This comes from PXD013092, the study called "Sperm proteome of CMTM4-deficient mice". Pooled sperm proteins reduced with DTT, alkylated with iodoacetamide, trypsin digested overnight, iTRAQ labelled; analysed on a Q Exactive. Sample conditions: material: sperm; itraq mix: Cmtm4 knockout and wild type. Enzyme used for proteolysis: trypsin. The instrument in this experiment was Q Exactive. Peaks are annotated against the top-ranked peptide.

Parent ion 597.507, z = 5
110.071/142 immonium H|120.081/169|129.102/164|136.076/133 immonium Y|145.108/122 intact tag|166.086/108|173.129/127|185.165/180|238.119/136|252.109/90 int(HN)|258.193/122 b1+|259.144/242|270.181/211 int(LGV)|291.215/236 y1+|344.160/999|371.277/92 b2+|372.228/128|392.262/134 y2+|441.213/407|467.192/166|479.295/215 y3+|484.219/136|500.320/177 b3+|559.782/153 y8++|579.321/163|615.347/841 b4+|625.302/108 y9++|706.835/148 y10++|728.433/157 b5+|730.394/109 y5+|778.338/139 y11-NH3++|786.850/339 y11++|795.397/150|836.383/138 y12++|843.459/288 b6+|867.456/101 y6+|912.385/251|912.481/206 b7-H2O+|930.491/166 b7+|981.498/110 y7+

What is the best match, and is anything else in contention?
  [iTRAQ4plex]-ILEDLDSLGVLVC[Carbamidomethyl]YMHNHNHSTK[iTRAQ4plex] | very high

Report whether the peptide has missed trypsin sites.
No missed sites.